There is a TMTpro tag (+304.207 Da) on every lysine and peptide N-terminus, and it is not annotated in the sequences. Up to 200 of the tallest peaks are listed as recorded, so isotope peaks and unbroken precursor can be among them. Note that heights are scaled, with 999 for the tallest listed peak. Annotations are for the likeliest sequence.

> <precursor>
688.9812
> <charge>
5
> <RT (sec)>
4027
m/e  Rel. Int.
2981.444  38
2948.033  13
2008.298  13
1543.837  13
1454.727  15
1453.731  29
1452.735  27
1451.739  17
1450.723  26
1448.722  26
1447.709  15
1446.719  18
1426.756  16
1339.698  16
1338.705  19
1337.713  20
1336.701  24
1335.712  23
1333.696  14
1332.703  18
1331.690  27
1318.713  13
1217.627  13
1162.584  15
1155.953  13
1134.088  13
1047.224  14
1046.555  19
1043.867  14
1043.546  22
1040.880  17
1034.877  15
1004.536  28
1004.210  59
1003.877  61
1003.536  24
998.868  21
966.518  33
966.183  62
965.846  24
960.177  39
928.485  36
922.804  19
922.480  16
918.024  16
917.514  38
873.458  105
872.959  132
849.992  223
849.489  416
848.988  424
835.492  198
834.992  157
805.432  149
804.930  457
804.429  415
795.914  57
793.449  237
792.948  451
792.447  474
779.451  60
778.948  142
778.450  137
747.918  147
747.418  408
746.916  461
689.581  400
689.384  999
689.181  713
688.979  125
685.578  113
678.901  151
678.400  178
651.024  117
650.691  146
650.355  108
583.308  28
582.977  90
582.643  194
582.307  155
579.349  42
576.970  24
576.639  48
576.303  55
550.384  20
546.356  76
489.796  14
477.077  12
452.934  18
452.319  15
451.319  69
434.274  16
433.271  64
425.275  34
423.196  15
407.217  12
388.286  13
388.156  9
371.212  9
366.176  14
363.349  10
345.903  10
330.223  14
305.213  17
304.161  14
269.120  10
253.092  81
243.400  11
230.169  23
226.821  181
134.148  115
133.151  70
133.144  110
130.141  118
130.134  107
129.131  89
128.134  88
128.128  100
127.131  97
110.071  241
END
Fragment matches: 792.447 b11^2+, 746.916 y10^2+, 804.930 y11^2+ isotope, 792.948 b11^2+ isotope, 848.988 b12^2+, 849.489 b12^2+ isotope, 804.429 y11^2+, 747.418 y10^2+ isotope, 110.071 imm H, 793.449 b11^2+ 2nd isotope, 849.992 b12^2+ 2nd isotope, 582.643 y12^3+ isotope, 678.400 b9^2+, 582.307 y12^3+, 678.901 b9^2+ isotope, 805.432 internal NEEK, 747.918 y10^2+ 2nd isotope, 650.691 b14^3+ isotope, 872.959 y12^2+, 688.979 parent^5+, 130.141 reporter, 651.024 b14^3+ 2nd isotope, 134.148 reporter, 685.578 parent-NH3^5+, 133.144 reporter, 650.355 b14^3+, 130.134 reporter, 873.458 y12^2+ isotope, 128.128 reporter, 127.131 reporter, 582.977 y12^3+ 2nd isotope, 129.131 reporter, 128.134 reporter, 253.092 internal HN[Deamidated], 546.356 b2, 133.151 reporter, 433.271 b1, 966.183 y22^3+ isotope, 795.914 y11-NH3^2+, 579.349 b7^2+, 917.514 b13^2+, 425.275 y4^2+, 966.518 y22^3+ 2nd isotope, 583.308 y12^3+ 3rd isotope, 965.846 y22^3+, 1003.536 b15^2+, 1043.546 y15^2+, 305.213 cleaved tag, 434.274 b1 isotope, 918.024 b13^2+ isotope, 423.196 internal IHN[Deamidated]G, 304.161 y2, 366.176 internal IHN[Deamidated], 489.796 y5^2+, 1134.088 y17-NH3^2+
Possible peptides:
#1 QILENVRPTPMIHN[Deamidated]GLTNEEKIER - 95%
Elemental formula: C137[13C]14H252N38[15N]4O46S | Theoretical neutral mass: 3439.8743 Da | Mass error: -1.4 ppm | Share of listed intensity explained: 65% | Backbone bonds with an ion: 12 of 23 | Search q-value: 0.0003 | Protein: GTP cyclohydrolase 1 (folE, Q6MK87) | Observed mass: 3439.870 Da | Residues the ladder does not order: L3-R7, P8-T9, P10-M11, L16-E19, K21-I22, E23-R24

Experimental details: The proteins underwent trypsin digestion. Acquired on Orbitrap Fusion Lumos.